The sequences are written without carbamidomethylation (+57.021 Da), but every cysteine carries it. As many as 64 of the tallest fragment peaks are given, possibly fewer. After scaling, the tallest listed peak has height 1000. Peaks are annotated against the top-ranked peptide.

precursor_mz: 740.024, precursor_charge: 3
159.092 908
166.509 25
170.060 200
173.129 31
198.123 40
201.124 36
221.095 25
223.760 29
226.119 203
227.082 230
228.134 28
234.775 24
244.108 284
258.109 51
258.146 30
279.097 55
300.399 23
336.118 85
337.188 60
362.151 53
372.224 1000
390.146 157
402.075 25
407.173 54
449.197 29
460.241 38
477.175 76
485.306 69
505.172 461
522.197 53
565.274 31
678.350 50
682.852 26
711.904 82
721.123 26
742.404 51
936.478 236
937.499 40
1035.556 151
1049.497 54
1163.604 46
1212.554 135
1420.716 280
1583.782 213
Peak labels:
mz,ion
372.224,y3+ +PQK
485.306,y4+ +L
742.404,y6+ +QE
936.478,y8+ +GH
1035.556,y9+ +V
1163.604,y10+ +Q
1420.716,y13+ +GAE
1583.782,y14+ +Y
244.108,b2+ +WG
407.173,b3+ +Y
522.197,b4+ +D
258.146,y2-NH3+
460.241,y8-NH3++
198.123,PQ-CO internal
226.119,PQ internal
228.134,QV internal
258.109,EQ internal
279.097,YD internal
336.118,GYD internal
159.092,imm. W
Proposed peptide: WGYDLYGAEQVGHQELPQK 0.99
Chemical formula: C101H144N26O31; Explained intensity: 67%; Backbone bonds with an ion: 11 of 18; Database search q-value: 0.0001; Source protein: Voltage-gated potassium channel beta subunit family protein (NVIE_029640, A0A060HW33); Residues: 84-102; Species: Nitrososphaera viennensis; Observed mass: 2217.050 Da

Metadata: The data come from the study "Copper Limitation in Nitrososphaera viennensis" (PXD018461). Taxonomy: Nitrososphaera viennensis EN76. Conditions of this sample: strain: EN76; material: cells; treatment: copper limitation (TETA chelator); time: 13 days; extract: TRIzol protein extract. For digestion, trypsin was used. Acquired on Q Exactive Plus. The peak lists were processed by MaxQuant, which moves fragments of known charge to their 1+ m/z.